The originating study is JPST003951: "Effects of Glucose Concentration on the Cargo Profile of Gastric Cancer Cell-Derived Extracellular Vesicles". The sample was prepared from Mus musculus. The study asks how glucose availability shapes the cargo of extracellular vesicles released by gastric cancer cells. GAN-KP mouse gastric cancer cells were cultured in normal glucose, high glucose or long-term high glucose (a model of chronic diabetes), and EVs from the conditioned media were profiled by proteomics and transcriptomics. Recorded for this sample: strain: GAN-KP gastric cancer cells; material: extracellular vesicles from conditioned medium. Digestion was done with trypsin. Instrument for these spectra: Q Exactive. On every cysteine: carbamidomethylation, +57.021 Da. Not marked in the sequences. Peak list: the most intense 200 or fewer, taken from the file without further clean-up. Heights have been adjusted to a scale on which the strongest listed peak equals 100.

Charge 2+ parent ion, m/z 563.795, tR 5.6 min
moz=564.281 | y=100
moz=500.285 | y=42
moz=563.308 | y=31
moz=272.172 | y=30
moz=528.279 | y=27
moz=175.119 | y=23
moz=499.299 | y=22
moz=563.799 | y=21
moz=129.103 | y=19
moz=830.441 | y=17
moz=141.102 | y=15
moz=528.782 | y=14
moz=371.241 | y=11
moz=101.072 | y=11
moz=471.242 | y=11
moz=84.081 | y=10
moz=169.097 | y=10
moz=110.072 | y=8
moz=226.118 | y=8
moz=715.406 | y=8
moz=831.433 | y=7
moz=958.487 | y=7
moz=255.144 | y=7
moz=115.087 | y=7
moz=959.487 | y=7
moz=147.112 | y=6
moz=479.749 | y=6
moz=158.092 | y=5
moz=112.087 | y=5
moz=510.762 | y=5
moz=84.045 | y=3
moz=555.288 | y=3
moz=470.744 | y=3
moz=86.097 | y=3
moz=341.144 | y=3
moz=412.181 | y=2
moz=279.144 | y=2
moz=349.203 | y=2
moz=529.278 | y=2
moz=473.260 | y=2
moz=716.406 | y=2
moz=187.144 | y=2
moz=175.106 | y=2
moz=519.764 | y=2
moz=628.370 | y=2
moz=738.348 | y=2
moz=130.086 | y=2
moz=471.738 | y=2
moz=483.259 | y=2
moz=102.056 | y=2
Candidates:
#1 APQDSKEPVR [near certain]
Chemical formula: C47H79N15O17; Intensity explained: 52%; Bond coverage: 8 of 9; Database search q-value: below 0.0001; Protein: Isoform 2 of Protein crumbs homolog 3 (Crb3, Q8QZT4-2); Position in protein: 103-112; Observed mass: 1125.575 Da
Peak identities: 175.12 -> y1 | 371.24 -> y3 | 500.29 -> y4 | 628.37 -> y5 | 715.41 -> y6 | 830.44 -> y7 | 958.49 -> y8 | 479.75 -> y8^2 | 528.28 -> y9^2 | 169.10 -> b2 | 412.18 -> b4 | 158.09 -> y1-NH3 | 483.26 -> y4-NH3 | 349.20 -> y6-H2O^2 | 470.74 -> y8-H2O^2 | 471.24 -> y8-NH3^2 | 519.76 -> y9-NH3^2 | 279.14 -> b3-H2O | 738.35 -> b7-H2O | 141.10 -> a2 | 555.29 -> prec-NH3^2 | 563.80 -> prec^2 | 226.12 -> internal-PQ | 341.14 -> internal-PQD | 84.05 -> immonium E-H2O | 84.08 -> immonium K-NH3 | 101.07 -> immonium Q | 102.06 -> immonium E | 112.09 -> immonium R-NH3 | 528.78 -> y9^2 isotope | 716.41 -> y6 isotope | 959.49 -> y8 isotope